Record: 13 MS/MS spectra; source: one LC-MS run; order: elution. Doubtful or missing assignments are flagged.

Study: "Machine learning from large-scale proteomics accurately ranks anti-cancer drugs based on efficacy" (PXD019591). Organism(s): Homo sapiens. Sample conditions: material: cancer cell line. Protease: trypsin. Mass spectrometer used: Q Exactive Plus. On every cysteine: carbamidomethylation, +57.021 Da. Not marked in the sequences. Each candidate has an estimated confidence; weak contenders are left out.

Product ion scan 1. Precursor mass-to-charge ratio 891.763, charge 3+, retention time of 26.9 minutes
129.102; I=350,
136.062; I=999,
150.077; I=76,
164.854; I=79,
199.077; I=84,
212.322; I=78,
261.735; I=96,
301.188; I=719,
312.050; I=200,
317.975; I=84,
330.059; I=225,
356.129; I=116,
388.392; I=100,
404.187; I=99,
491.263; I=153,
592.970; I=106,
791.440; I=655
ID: KETTSGTSTEPVKNSS[Phospho]PAPPQPAPGK
Est. probability: 0.30
Other contenders: KETTSGTSTEPVKNS[Phospho]SPAPPQPAPGK (confidence 0.10)
The peaks do not settle the modification site.
Assigned peaks (first sequence):
y1-H2O+: 129.10
y3+: 301.19
internal PAPPQ: 491.26
y8+: 791.44

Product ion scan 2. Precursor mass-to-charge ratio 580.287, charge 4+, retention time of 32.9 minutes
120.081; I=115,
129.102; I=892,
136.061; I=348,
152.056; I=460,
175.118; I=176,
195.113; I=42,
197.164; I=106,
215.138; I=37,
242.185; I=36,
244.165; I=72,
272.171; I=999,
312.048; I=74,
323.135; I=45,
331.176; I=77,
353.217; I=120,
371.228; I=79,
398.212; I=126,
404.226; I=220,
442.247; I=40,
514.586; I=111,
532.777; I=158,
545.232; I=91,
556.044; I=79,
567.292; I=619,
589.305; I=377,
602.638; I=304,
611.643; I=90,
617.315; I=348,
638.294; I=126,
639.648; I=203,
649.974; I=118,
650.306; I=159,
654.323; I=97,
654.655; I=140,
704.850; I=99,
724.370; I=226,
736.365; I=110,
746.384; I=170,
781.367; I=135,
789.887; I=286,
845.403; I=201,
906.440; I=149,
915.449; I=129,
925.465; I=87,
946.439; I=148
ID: KLEPGGFGEKPVRPGGGDTS[Phospho]PR
Est. probability: 0.80
Other contenders: KLEPGGFGEKPVRPGGGDT[Phospho]SPR (confidence 0.10)
The peaks do not settle the modification site.
Assigned peaks (first sequence):
F immonium: 120.08
y1+: 175.12
b2+: 242.19
y2+: 272.17
b3-H2O+: 353.22
b3+: 371.23
internal PGGFGE: 545.23
y12-H3PO4++: 589.31
y12++: 638.29
y19+++: 649.97
y19+++ isotope: 650.31
y15-H3PO4++: 746.38
b9+: 915.45
y19-H3PO4++: 925.47

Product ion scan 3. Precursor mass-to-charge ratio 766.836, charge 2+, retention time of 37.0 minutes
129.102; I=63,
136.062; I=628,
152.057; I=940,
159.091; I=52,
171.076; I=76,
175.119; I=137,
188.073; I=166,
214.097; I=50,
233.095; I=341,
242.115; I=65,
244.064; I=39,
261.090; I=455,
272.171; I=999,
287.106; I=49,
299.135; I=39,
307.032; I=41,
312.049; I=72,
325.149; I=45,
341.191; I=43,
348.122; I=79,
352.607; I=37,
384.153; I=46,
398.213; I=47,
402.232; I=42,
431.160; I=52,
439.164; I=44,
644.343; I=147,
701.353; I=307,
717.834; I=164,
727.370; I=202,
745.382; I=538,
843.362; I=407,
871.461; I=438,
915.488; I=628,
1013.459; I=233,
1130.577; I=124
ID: MESTAGITTTTS[Phospho]PR
Est. probability: 0.95
Matched intensity: 52%
Assigned peaks:
y1+: 175.12
a2+: 233.10
b2+: 261.09
y2+: 272.17
y3-H3PO4+: 341.19
b3+: 348.12
b4-H2O+: 431.16
y3+: 439.16
y6-H3PO4+: 644.34
y7-H3PO4+: 745.38
y7+: 843.36
y9-H3PO4+: 915.49
y9+: 1013.46

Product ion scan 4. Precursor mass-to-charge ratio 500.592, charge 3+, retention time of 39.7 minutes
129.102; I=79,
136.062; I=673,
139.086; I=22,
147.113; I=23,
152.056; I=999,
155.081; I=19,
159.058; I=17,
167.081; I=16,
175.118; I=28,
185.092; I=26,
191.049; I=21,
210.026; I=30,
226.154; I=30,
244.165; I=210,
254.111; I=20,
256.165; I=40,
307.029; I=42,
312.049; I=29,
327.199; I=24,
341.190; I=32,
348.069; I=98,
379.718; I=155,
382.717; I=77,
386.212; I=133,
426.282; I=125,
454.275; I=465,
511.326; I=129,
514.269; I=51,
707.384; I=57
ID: RPSLPSS[Phospho]PSPGLPK
Est. probability: 0.70
Other contenders: RPSLPSSPS[Phospho]PGLPK (confidence 0.25); RPSLPS[Phospho]SPSPGLPK (confidence 0.05)
The peaks do not settle the modification site.
Assigned peaks (first sequence):
y1-H2O+: 129.10
y1+: 147.11
y2-H2O+: 226.15
y2+: 244.17
y5++: 256.17
b3+: 341.19
y8-H3PO4++: 382.72
a4+: 426.28
b4+: 454.28
y5+: 511.33
b7-H3PO4+: 707.38

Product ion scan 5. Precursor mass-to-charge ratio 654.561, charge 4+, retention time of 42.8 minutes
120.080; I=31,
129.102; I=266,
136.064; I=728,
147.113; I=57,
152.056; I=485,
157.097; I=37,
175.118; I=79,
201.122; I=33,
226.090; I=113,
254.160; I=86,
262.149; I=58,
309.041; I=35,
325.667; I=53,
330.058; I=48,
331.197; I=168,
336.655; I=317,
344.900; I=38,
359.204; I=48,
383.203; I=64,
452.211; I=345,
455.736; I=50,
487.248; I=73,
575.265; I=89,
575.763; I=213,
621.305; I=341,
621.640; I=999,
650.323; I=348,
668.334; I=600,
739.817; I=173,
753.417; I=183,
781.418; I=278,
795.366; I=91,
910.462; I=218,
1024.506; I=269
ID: RPEPSTLENITDDKYATVSS[Phospho]PSK
Est. probability: 0.55
Other contenders: RPEPSTLENITDDKYATVS[Phospho]SPSK (confidence 0.15); RPEPSTLENITDDKY[Phospho]ATVSSPSK (confidence 0.10)
The peaks do not settle the modification site.
Assigned peaks (first sequence):
y1-H2O+: 129.10
y1+: 147.11
y3-H2O++: 157.10
b2+: 254.16
b6-H2O++: 325.67
y3+: 331.20
b3+: 383.20
b8++: 455.74
y5-H3PO4+: 487.25
b6-H2O+: 650.32
b6+: 668.33
y13++: 739.82
b7+: 781.42
b8+: 910.46
b9+: 1024.51

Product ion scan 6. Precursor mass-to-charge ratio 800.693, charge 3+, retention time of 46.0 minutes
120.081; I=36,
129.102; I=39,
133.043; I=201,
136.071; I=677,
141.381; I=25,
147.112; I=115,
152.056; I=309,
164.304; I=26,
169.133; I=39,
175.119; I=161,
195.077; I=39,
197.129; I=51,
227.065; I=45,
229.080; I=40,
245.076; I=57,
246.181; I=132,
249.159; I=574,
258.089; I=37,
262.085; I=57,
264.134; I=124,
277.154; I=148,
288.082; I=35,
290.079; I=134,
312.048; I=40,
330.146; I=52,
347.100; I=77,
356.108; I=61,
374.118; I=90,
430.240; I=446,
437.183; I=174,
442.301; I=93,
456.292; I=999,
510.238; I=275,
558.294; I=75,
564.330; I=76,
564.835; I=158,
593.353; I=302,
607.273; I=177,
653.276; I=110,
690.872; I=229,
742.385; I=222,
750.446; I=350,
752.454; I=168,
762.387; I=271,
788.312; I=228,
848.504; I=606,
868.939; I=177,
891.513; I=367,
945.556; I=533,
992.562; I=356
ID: YLCEGTES[Phospho]PYQTGQLHPAIR
Est. probability: 0.70
Other contenders: YLCEGT[Phospho]ESPYQTGQLHPAIR (confidence 0.20)
The peaks do not settle the modification site.
Assigned peaks (first sequence):
C(cam) immonium: 133.04
y1+: 175.12
a2+: 249.16
b2+: 277.15
internal CEG: 347.10
b3+: 437.18
y4+: 456.29
y5+: 593.35
y12++: 690.87
y16-H3PO4++: 868.94
y8+: 891.51
y9+: 992.56

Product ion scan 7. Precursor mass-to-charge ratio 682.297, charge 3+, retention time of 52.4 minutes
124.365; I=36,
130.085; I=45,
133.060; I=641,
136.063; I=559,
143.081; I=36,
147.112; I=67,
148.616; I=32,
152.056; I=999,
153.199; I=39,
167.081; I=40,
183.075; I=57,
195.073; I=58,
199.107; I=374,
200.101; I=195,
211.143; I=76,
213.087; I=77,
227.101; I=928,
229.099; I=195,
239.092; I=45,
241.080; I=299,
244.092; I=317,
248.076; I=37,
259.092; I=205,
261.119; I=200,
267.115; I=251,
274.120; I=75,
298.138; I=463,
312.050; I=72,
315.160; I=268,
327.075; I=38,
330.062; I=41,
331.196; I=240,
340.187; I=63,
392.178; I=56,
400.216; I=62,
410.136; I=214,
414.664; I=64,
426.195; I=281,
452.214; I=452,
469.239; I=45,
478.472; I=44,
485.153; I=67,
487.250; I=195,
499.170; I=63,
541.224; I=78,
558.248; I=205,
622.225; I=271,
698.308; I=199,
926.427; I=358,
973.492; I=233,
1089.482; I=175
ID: EEEEEIHS[Phospho]PTLLPEAQN
Est. probability: 0.80
Other contenders: EEEEEIHSPT[Phospho]LLPEAQN (confidence 0.10)
The peaks do not settle the modification site.
Assigned peaks (first sequence):
y1+: 133.06
b2-H2O+: 241.08
y2-NH3+: 244.09
b2+: 259.09
y2+: 261.12
internal PEA: 298.14
internal LPE: 340.19
b4-H2O+: 499.17
y5-NH3+: 541.22
y5+: 558.25
b10-H2O++: 622.23

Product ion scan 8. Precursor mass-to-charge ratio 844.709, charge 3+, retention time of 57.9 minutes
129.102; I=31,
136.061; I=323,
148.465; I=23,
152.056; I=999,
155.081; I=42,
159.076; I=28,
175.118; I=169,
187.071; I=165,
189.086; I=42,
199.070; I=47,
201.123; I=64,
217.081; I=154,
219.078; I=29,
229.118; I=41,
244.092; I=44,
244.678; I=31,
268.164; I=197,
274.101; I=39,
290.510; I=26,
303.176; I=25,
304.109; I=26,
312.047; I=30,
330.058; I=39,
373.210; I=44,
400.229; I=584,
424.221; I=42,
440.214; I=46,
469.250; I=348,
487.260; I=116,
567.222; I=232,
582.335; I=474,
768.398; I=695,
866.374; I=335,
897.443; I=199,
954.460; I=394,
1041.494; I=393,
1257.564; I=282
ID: ATLSSTSGLDLMSESGEGEIS[Phospho]PQR
Est. probability: 0.90
Matched intensity: 75%
Assigned peaks:
b2-H2O+: 155.08
internal GE-CO: 159.08
y1+: 175.12
internal GE: 187.07
internal ST: 189.09
internal SE-H2O: 199.07
internal LS: 201.12
internal SE: 217.08
internal MS: 219.08
internal LD: 229.12
internal GEG: 244.09
b3-H2O+: 268.16
internal ESG: 274.10
y2+: 303.18
b4+: 373.21
y3+: 400.23
y4-H3PO4+: 469.25
y4+: 567.22
y5-H3PO4+: 582.34
y7-H3PO4+: 768.40
y7+: 866.37
y8-H3PO4+: 897.44
y9-H3PO4+: 954.46
y10-H3PO4+: 1041.49
y12-H3PO4+: 1257.56

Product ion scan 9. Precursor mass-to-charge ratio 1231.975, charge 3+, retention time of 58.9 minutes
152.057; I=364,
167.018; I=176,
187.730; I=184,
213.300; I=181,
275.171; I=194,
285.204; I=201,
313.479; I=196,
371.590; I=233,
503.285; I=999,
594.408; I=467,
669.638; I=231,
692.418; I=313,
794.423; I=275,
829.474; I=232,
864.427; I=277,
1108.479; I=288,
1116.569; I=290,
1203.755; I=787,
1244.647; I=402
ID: RKPVLPALTINPTIAEGPS[Phospho]PTSEGASEANLVDLQK
Est. probability: 0.65
Other contenders: RKPVLPALTINPT[Phospho]IAEGPSPTSEGASEANLVDLQK (confidence 0.10); RKPVLPALTINPTIAEGPSPT[Phospho]SEGASEANLVDLQK (confidence 0.10); RKPVLPALTINPTIAEGPSPTS[Phospho]EGASEANLVDLQK (confidence 0.05)
The peaks do not settle the modification site.
Assigned peaks (first sequence):
y2+: 275.17
b2+: 285.20
y4+: 503.29
b5+: 594.41
y7+: 829.47
y17-H3PO4++: 864.43
b11+: 1203.76
y12+: 1244.65

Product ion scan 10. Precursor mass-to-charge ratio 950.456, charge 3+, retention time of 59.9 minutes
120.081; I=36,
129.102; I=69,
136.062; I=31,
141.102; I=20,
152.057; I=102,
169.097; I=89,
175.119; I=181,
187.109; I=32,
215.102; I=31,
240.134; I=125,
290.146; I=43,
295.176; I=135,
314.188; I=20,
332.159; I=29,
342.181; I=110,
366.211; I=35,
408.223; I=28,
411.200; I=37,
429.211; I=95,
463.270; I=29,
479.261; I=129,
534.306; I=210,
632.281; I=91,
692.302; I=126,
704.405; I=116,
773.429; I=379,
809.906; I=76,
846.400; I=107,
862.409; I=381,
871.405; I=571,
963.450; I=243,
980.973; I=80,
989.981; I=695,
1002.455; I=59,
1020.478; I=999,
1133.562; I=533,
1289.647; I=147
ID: S[Phospho]PKPAAPAAPPFSSSSGVLGTGLCELDR
Est. probability: 0.90
Matched intensity: 89%
Assigned peaks:
F immonium: 120.08
internal PA-CO: 141.10
internal PA: 169.10
y1+: 175.12
internal PAA: 240.13
y2+: 290.15
b3-H3PO4+: 295.18
internal PFS: 332.16
internal PPF: 342.18
internal PAAPA: 408.22
internal PPFS: 429.21
b5-H3PO4+: 463.27
internal PAAPAA: 479.26
b6-H3PO4+: 534.31
b6+: 632.28
y5+: 692.30
b9-H3PO4+: 773.43
y7+: 862.41
b9+: 871.41
y8+: 963.45
y19-H2O++: 980.97
y19++: 989.98
y9+: 1020.48
y10+: 1133.56
y12+: 1289.65

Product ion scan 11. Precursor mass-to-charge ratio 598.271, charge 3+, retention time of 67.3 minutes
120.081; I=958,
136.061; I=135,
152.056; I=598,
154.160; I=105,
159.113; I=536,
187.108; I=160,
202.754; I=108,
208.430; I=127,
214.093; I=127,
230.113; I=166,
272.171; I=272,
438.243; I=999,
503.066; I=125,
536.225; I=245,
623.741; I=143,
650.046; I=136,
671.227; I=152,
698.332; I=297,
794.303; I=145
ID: SVFTSSLFQMEPS[Phospho]PR
Est. probability: 0.90
Matched intensity: 63%
Assigned peaks:
F immonium: 120.08
a2+: 159.11
b2+: 187.11
y2+: 272.17
y4-H3PO4+: 438.24
y4+: 536.23
y6-H3PO4+: 698.33

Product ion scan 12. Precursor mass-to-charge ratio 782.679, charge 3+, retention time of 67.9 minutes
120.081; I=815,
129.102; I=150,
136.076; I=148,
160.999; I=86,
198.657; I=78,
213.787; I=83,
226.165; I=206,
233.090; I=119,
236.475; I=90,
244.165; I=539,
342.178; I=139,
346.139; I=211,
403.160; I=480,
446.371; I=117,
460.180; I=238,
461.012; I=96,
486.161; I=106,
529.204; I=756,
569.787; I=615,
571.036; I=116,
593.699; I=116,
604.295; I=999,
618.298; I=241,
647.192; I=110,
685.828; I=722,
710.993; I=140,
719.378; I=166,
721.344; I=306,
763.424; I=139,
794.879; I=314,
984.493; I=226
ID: [Gln->pyro-Glu]-QSFGGSLFAYS[Phospho]PGGAHGMLSSPK
Est. probability: 0.99
Matched intensity: 77%
Assigned peaks:
F immonium: 120.08
y1-H2O+: 129.10
Y immonium: 136.08
y2+: 244.17
b3+: 346.14
b4+: 403.16
b5+: 460.18
b6-H2O+: 529.20
y12++: 569.79
y13-H3PO4++: 604.30
y14-H3PO4++: 685.83
y7+: 719.38
y15-H3PO4++: 721.34
y16-H3PO4++: 794.88
y10+: 984.49

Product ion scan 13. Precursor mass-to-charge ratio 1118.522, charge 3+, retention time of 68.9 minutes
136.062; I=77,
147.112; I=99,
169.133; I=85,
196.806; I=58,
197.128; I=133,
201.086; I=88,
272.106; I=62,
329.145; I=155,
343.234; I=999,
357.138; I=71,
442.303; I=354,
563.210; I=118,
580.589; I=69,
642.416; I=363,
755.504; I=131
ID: AEQIEDINNTGTESASEEGDDS[Phospho]LLITVVPVK
Est. probability: 0.30
Other contenders: AEQIEDINNTGTESAS[Phospho]EEGDDSLLITVVPVK (confidence 0.10); AEQIEDINNTGTES[Phospho]ASEEGDDSLLITVVPVK (confidence 0.10); AEQIEDINNT[Phospho]GTESASEEGDDSLLITVVPVK (confidence 0.05)
The peaks do not settle the modification site.
Assigned peaks (first sequence):
y1+: 147.11
internal VP-CO: 169.13
internal VP: 197.13
b2+: 201.09
b3+: 329.15
y3+: 343.23
y4+: 442.30
y6+: 642.42
y7+: 755.50